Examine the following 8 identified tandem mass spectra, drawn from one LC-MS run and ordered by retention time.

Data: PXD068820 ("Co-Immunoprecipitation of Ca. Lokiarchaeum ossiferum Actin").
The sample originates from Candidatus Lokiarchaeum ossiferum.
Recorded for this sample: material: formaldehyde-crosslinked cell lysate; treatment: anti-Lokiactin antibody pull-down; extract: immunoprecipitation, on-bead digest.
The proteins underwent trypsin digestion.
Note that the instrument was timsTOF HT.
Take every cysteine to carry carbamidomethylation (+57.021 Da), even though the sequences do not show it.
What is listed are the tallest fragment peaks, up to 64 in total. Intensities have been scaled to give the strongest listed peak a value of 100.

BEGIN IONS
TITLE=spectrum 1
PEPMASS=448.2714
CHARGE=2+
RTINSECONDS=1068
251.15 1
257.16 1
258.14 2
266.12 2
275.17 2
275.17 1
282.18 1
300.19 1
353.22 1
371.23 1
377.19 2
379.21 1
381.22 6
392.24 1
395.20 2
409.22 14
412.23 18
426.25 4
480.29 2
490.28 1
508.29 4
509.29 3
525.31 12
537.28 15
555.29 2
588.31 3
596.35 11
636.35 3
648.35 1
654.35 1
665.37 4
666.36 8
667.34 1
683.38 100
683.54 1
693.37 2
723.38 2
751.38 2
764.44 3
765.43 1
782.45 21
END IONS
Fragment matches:
275.17 → y2 +QK
412.23 → y3 +H
525.31 → y4 +L
596.35 → y5 +A
683.38 → y6 +S
782.45 → y7 +V
300.19 → b3 +LVS
371.23 → b4 +A
257.16 → y2-H2O
258.14 → y2-NH3
395.20 → y3-NH3
508.29 → y4-NH3
665.37 → y6-H2O
666.36 → y6-NH3
764.44 → y7-H2O
282.18 → b3-H2O
353.22 → b4-H2O
251.15 → LH internal
266.12 → HQ internal
379.21 → LHQ internal
409.22 → SALH internal
Candidate: LVSALHQK, probability 0.99

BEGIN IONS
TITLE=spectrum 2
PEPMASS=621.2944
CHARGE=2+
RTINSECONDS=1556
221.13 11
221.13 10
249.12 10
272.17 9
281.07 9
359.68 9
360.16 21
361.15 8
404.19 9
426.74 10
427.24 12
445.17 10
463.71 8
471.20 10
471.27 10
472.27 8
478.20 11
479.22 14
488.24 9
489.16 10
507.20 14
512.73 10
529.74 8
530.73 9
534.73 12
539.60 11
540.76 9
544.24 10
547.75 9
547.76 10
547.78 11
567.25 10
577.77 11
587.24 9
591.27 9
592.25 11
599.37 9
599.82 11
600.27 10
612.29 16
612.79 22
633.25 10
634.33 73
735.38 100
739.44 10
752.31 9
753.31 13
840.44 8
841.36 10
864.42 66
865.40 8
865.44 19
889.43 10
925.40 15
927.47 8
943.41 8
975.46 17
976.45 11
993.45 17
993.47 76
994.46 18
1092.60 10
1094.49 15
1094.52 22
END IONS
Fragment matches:
272.17 → y2 +PR
471.27 → y4 +QA
634.33 → y5 +Y
735.38 → y6 +T
864.42 → y7 +E
993.47 → y8 +E
1094.52 → y9 +T
547.76 → y9^2+
249.12 → b2 +FT
507.20 → b4 +EE
359.68 → y6-NH3^2+
975.46 → y8-H2O
976.45 → y8-NH3
488.24 → y8-H2O^2+
360.16 → b3-H2O
753.31 → b6-H2O
221.13 → a2
612.29 → prec-H2O^2+
612.79 → prec-NH3^2+
Candidate: FTEETYQAPR, probability 0.99

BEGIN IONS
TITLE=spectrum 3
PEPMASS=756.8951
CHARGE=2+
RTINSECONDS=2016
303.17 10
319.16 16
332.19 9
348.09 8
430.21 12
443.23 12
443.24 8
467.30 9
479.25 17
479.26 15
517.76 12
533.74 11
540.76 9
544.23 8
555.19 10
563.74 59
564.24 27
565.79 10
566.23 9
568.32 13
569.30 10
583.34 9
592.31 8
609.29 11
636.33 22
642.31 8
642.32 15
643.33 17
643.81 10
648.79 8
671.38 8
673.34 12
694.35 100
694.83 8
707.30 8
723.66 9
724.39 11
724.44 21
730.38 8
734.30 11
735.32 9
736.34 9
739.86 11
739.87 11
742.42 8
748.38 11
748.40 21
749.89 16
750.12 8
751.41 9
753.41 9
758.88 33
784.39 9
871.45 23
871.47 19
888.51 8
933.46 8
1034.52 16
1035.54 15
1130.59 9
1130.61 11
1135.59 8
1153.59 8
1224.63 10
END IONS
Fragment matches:
332.19 → y3 +ANK
479.26 → y4 +F
642.32 → y5 +Y
643.33 → y12^2+
671.38 → b7
742.42 → b8 +A
871.47 → b9 +E
1034.52 → b10 +Y
517.76 → b10^2+
748.38 → prec-NH3^2+
Candidate: ARTGTIAAEYFANK, probability 0.90

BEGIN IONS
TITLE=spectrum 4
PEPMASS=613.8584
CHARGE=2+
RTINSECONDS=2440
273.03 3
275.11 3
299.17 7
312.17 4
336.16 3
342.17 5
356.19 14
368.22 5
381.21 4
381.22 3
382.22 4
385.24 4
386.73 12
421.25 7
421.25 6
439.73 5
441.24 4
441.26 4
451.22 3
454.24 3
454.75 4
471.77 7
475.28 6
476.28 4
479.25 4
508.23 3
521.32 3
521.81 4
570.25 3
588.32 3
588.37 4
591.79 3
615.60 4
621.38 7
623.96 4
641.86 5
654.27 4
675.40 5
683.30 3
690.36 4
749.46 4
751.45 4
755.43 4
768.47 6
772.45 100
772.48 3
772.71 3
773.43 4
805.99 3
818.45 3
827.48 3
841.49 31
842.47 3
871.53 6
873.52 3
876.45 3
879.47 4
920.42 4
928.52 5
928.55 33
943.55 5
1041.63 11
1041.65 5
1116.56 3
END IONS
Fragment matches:
475.28 → y4
588.37 → y5 +I
675.40 → y6 +S
772.45 → y7 +P
386.73 → y7^2+
871.53 → y8 +V
928.55 → y9 +G
1041.63 → y10 +L
521.32 → y10^2+
299.17 → b3 +NAL
356.19 → b4 +G
755.43 → y7-NH3
Candidate: NALGVPSITVQK, probability 0.99

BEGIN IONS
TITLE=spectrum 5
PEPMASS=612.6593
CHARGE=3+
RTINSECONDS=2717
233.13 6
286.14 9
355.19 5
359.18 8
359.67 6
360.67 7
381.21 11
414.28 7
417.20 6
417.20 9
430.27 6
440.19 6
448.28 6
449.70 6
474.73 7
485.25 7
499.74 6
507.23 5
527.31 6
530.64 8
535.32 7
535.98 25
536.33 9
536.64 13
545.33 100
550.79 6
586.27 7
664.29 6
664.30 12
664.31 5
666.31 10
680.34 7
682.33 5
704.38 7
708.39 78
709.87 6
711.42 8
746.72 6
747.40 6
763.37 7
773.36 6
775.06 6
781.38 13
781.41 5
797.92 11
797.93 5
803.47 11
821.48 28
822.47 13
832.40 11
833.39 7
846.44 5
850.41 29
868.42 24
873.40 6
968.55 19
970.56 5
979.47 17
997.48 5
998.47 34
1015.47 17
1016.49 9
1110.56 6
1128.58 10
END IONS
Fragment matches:
448.28 → y4
545.33 → y5 +P
708.39 → y6 +Y
821.48 → y7 +I
968.55 → y8 +F
682.33 → b6
781.38 → b7 +V
868.42 → b8 +S
1015.47 → b9 +F
1128.58 → b10 +I
430.27 → y4-H2O
527.31 → y5-H2O
803.47 → y7-H2O
664.30 → b6-H2O
763.37 → b7-H2O
850.41 → b8-H2O
997.48 → b9-H2O
998.47 → b9-NH3
1110.56 → b10-H2O
286.14 → PTS internal
440.19 → TSHN internal
Candidate: ELTSHNVSFIYPTSLK, probability 0.90

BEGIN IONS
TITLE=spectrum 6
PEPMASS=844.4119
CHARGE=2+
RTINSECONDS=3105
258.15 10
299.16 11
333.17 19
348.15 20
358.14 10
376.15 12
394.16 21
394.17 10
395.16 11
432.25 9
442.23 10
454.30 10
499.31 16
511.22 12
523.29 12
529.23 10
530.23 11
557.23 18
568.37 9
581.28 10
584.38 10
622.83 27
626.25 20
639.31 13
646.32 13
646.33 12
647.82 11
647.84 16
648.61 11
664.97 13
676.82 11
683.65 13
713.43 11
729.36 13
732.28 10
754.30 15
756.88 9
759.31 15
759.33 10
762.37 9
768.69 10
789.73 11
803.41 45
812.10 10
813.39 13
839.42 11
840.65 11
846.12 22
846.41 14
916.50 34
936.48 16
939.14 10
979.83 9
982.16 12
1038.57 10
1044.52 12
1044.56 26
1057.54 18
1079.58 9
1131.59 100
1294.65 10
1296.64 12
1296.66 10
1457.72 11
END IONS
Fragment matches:
432.25 → y4
803.41 → y7 +EEI
916.50 → y8 +I
1044.56 → y9 +Q
1131.59 → y10 +S
1294.65 → y11 +Y
647.82 → y11^2+
1457.72 → y12 +Y
729.36 → y12^2+
394.16 → b3 +ETY
557.23 → b4 +Y
258.15 → y2-H2O
376.15 → b3-H2O
626.25 → b5-H2O
754.30 → b6-H2O
529.23 → a4
Candidate: ETYYSQIEEIVGEK, probability 0.99

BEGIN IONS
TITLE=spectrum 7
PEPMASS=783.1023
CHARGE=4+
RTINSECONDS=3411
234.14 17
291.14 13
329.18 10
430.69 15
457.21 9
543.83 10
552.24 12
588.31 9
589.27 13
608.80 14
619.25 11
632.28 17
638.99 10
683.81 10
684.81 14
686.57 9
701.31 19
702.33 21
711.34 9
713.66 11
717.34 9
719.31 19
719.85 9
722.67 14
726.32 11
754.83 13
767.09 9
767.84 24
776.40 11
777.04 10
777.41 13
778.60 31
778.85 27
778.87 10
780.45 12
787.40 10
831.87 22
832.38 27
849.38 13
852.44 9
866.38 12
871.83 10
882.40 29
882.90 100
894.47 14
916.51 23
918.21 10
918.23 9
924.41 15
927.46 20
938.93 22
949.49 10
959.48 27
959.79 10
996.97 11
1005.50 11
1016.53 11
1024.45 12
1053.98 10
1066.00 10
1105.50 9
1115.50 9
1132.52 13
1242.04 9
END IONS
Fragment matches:
234.14 → y2 +SK
702.33 → y12^2+
767.84 → y13^2+ +M
831.87 → y14^2+ +Q
882.40 → y15^2+ +T
938.93 → y16^2+ +L
1132.52 → y20^2+
632.28 → b5
719.31 → b6 +S
866.38 → b7 +F
1024.45 → b9 +GT
683.81 → b12^2+ +NDL
701.31 → b6-H2O
778.60 → prec-H2O^4+
778.85 → prec-NH3^4+
Candidate: HAEFFSFGTNDLTQMTYGFSRDDVESK, probability 0.90

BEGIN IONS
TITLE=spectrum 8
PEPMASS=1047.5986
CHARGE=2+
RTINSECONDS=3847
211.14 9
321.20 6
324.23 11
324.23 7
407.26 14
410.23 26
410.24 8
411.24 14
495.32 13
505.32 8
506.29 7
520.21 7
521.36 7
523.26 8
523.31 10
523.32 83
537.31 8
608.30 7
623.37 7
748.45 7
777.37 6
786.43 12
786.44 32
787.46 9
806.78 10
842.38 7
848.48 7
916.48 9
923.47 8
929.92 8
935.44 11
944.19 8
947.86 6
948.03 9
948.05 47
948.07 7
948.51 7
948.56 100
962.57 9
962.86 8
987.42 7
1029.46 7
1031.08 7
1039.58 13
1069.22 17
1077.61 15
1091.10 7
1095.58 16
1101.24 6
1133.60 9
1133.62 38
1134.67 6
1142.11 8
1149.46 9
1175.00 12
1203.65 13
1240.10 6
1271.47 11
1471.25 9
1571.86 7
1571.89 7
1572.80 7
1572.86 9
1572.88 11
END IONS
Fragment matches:
1133.62 → y10
1571.86 → y14
786.44 → y14^2+
948.05 → y17^2+ +PLL
410.24 → b4
523.32 → b5 +L
848.48 → b8 +PVE
505.32 → b5-H2O
506.29 → b5-NH3
324.23 → PLL internal
948.56 → y17^2+ 13C
1572.86 → y14 13C
Candidate: AQPLLPVEIGPTTQIFLEK, probability 0.90